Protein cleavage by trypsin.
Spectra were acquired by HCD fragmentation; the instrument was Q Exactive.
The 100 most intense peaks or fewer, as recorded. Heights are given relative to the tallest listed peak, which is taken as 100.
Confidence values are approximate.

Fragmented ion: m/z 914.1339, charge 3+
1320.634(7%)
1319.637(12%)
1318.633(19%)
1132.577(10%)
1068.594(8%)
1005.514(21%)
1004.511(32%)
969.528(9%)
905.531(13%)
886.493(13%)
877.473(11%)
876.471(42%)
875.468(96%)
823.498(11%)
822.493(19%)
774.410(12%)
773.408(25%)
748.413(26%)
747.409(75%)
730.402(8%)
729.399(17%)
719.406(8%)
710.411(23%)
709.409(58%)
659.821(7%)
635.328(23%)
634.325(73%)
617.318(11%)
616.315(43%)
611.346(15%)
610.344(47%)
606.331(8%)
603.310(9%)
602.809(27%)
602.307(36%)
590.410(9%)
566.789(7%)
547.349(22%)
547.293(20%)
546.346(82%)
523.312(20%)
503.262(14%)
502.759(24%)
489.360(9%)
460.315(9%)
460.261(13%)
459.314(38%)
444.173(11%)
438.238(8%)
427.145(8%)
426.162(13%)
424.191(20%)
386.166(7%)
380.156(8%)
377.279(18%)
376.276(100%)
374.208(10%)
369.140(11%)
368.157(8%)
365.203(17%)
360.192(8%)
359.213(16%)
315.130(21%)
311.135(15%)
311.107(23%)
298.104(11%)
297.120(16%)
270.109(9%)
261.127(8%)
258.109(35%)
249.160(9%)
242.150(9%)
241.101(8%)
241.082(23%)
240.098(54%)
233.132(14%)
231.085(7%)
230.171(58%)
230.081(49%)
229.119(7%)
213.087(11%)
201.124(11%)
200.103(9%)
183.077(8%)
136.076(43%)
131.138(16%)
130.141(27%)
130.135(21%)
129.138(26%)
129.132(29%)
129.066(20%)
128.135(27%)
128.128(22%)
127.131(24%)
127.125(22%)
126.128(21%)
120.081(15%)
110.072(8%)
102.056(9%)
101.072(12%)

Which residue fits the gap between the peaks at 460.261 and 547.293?
For a gap of 87.032, the match is serine (S), with residue mass 87.032.

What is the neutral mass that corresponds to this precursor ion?
Computed: 2739.380 Da. Method: (m/z − 1.00728) × 3.

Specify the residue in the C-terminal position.
It is lysine (K).

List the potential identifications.
[TMT6plex]-ETSSLQEQADILYM[Oxidation]LYSM[Oxidation]K[TMT6plex]
ID confidence: 99%
Other possibilities: none

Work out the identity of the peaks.
imm Q 101.072 | imm E 102.056 | reporter 126.128 | reporter 127.125 | reporter 127.131 | reporter 128.128 | reporter 128.135 | reporter 129.132 | reporter 129.138 | reporter 130.135 | reporter 130.141 | reporter 131.138 | imm Y 136.076 | tag ion 230.171 | QAD internal 315.130 | b1 359.213 | QEQ-H2O internal 368.157 | y1 376.276 | y1 isotope 377.279 | QEQ internal 386.166 | LYM[Oxidation] internal 424.191 | EQAD internal 444.173 | y2-CH4SO 459.314 | b2 460.261 | y2-CH4SO isotope 460.315 | y2 523.312 | y3-CH4SO 546.346 | b3 547.293 | y3-CH4SO isotope 547.349 | a4 606.331 | y3 610.344 | y3 isotope 611.346 | b4-H2O 616.315 | b4-H2O isotope 617.318 | b4 634.325 | b4 isotope 635.328 | y4-CH4SO 709.409 | y4-CH4SO isotope 710.411 | b5-H2O 729.399 | b5-H2O isotope 730.402 | b5 747.409 | b5 isotope 748.413 | y4 773.408 | y4 isotope 774.410 | y5-CH4SO 822.493 | y5-CH4SO isotope 823.498 | b6 875.468 | b6 isotope 876.471 | b6 2nd isotope 877.473 | y5 886.493 | y6-CH4SO 969.528 | b7 1004.511 | b7 isotope 1005.514 | b8 1132.577 | b10 1318.633 | b10 isotope 1319.637 | b10 2nd isotope 1320.634

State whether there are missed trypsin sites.
Zero.